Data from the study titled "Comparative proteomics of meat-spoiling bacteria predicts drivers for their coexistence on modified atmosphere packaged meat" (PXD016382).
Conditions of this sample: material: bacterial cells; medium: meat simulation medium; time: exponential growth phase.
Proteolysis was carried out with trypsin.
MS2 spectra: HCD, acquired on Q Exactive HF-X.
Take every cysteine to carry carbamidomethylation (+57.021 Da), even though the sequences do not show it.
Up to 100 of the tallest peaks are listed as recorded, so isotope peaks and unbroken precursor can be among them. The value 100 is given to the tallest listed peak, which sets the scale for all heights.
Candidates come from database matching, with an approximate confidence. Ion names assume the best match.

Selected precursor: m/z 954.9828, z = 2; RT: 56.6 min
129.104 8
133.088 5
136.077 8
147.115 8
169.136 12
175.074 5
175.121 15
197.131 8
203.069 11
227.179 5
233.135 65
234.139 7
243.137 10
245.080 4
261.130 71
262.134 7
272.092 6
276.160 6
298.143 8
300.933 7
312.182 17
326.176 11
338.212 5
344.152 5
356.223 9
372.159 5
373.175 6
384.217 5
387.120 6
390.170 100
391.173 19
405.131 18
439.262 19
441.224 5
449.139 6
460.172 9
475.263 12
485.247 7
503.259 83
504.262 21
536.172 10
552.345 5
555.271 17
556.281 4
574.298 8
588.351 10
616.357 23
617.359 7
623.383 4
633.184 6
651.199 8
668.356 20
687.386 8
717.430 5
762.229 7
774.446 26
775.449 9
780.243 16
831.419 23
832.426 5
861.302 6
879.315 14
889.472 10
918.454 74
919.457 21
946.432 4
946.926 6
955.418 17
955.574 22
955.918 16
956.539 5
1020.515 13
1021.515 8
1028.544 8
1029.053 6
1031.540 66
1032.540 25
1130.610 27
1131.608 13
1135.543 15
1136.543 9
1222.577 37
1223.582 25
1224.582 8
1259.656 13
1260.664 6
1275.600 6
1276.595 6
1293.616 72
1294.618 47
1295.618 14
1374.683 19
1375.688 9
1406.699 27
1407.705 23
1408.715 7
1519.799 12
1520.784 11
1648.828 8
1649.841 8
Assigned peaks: [(147.115, "y1 +K"), (276.160, "y2 +E"), (717.430, "y6"), (774.446, "y7 +G"), (889.472, "y8 +D"), (1020.515, "y9 +M"), (1135.543, "y10 +D"), (1222.577, "y11 +S"), (1293.616, "y12 +A"), (1406.699, "y13 +I"), (1519.799, "y14 +L"), (1648.828, "y15 +E"), (261.130, "b2 +M(ox)I"), (390.170, "b3 +E"), (503.259, "b4 +L"), (687.386, "b6 +IA"), (129.104, "y1-H2O"), (373.175, "y3-NH3"), (1275.600, "y12-H2O"), (197.131, "b2-CH4SO"), (326.176, "b3-CH4SO"), (372.159, "b3-H2O"), (439.262, "b4-CH4SO"), (485.247, "b4-H2O"), (552.345, "b5-CH4SO"), (623.383, "b6-CH4SO"), (233.135, "a2"), (475.263, "a4"), (175.074, "int. SD-CO"), (203.069, "int. SD"), (227.179, "int. LI"), (243.137, "int. IE"), (338.212, "int. IEL-H2O"), (356.223, "int. IEL"), (449.139, "int. SDMD"), (234.139, "a2 iso1"), (262.134, "b2 iso1"), (391.173, "b3 iso1"), (504.262, "b4 iso1"), (775.449, "y7 iso1"), (1021.515, "y9 iso1"), (1136.543, "y10 iso1"), (1223.582, "y11 iso1"), (1224.582, "y11 iso2"), (1276.595, "y12-H2O iso1"), (1294.618, "y12 iso1"), (1295.618, "y12 iso2"), (1407.705, "y13 iso1"), (1408.715, "y13 iso2"), (1649.841, "y15 iso1")]
Best candidate: M(ox)IELIASDMDGTLLNEK
Match probability: 0.99
Also possible: nothing close
Modifications: oxidation on M1; Calculated monoisotopic mass: 1907.9220 Da; Precursor error: +15.2 ppm; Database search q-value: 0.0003; Stretches of unproven order: M1-I2, T12-N15